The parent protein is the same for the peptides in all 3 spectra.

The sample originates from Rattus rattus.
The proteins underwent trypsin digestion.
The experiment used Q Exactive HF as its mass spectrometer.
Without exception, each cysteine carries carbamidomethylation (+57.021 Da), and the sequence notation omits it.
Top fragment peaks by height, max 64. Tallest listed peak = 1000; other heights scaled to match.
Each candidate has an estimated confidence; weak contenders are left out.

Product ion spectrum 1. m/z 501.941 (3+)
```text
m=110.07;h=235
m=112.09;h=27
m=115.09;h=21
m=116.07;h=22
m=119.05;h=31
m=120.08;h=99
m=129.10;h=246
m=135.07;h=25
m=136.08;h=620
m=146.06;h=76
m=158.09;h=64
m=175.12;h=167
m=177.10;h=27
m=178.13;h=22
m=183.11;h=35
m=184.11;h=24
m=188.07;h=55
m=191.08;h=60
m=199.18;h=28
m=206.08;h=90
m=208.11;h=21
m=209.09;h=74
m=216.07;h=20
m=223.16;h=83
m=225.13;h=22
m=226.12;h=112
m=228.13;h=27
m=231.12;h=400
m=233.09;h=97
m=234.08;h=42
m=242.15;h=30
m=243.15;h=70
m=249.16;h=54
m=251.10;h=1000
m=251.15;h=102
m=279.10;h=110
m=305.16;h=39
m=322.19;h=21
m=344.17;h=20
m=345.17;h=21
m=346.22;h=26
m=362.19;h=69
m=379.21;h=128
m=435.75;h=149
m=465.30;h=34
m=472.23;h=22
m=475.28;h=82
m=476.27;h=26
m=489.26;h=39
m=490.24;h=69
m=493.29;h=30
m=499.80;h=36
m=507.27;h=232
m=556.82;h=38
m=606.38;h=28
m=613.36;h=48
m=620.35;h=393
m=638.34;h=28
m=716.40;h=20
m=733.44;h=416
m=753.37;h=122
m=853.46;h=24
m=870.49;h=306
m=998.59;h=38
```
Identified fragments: 175.12 is y1 +R; 322.19 is y2 +F; 379.21 is y3 +G; 507.27 is y4 +Q; 620.35 is y5 +L; 733.44 is y6 +L; 870.49 is y7 +H; 435.75 is y7^2; 998.59 is y8 +K; 499.80 is y8^2; 556.82 is y9^2 +N; 613.36 is y10^2 +L; 279.10 is b2 +DY; 158.09 is y1-17; 305.16 is y2-17; 489.26 is y4-18; 490.24 is y4-17; 716.40 is y6-17; 853.46 is y7-17; 753.37 is b6-18; 251.10 is a2; 223.16 is internal HL-28; 228.13 is internal LN; 242.15 is internal LQ; 243.15 is internal NK; 251.15 is internal HL; 493.29 is internal LNKH; 110.07 is immonium H; 112.09 is immonium R-17; 120.08 is immonium F; 136.08 is immonium Y
Ranked matches:
1) DYLNKHLLQGFR - 0.99

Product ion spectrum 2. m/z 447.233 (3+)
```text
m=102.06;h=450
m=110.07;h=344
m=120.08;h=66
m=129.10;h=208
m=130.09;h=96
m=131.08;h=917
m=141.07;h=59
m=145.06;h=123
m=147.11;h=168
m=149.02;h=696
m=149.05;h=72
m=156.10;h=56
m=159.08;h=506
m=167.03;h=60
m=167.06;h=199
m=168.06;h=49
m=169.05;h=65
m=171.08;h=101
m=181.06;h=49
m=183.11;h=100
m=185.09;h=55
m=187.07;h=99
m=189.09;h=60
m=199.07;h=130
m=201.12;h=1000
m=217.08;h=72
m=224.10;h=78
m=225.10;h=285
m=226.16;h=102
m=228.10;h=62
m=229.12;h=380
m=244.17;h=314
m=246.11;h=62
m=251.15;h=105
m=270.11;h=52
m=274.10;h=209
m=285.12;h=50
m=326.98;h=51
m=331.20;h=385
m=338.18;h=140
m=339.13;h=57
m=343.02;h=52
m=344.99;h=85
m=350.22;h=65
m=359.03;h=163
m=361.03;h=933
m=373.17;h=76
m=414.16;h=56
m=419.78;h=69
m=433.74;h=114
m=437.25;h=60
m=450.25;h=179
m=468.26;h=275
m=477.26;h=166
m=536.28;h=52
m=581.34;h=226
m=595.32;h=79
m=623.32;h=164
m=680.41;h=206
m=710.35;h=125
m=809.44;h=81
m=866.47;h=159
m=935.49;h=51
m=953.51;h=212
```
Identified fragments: 147.11 is y1 +K; 244.17 is y2 +P; 331.20 is y3 +S; 468.26 is y4 +H; 581.34 is y5 +L; 680.41 is y6 +V; 809.44 is y7 +E; 866.47 is y8 +G; 433.74 is y8^2; 953.51 is y9 +S; 477.26 is y9^2; 229.12 is b2 +VE; 129.10 is y1-18; 130.09 is y1-17; 226.16 is y2-18; 450.25 is y4-18; 935.49 is y9-18; 201.12 is a2; 228.10 is internal SAS-18; 246.11 is internal SAS; 274.10 is internal SGE; 338.18 is internal LHS; 350.22 is internal VLH; 373.17 is internal SGEV; 437.25 is internal VLHS; 102.06 is immonium E; 110.07 is immonium H
Ranked matches:
1) VESASGEVLHSPK - 0.99

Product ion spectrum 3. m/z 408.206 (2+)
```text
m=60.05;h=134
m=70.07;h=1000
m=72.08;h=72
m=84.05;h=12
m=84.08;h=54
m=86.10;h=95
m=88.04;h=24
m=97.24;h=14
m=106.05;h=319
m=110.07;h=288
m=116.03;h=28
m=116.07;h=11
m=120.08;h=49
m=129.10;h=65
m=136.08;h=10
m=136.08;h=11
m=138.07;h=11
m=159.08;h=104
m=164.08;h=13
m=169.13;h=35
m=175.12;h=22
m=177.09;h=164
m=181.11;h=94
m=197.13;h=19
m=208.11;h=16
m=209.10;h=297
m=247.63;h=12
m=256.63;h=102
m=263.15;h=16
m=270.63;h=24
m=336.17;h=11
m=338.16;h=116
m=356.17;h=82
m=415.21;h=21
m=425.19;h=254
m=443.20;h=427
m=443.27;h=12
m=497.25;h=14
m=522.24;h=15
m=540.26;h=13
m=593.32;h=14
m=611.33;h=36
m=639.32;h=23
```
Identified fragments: 106.05 is y1 +S; 177.09 is y2 +A; 209.10 is b2 +HA; 356.17 is b3 +F; 443.20 is b4 +S; 540.26 is b5 +P; 270.63 is b5^2; 639.32 is b6 +V; 88.04 is y1-18; 159.08 is y2-18; 338.16 is b3-18; 425.19 is b4-18; 522.24 is b5-18; 181.11 is a2; 415.21 is a4; 611.33 is a6; 169.13 is internal PV-28; 197.13 is internal PV; 60.05 is immonium S; 70.07 is immonium P; 72.08 is immonium V; 110.07 is immonium H; 120.08 is immonium F
Ranked matches:
1) HAFSPVAS - 0.99

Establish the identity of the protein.
Alpha-2-HS-glycoprotein (Ahsg, P24090, Rattus norvegicus).

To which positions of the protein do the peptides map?
DYLNKHLLQGFR (46-57), HAFSPVAS (306-313), VESASGEVLHSPK (314-326).

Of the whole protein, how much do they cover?
In residues: 33 of 352, or 9%.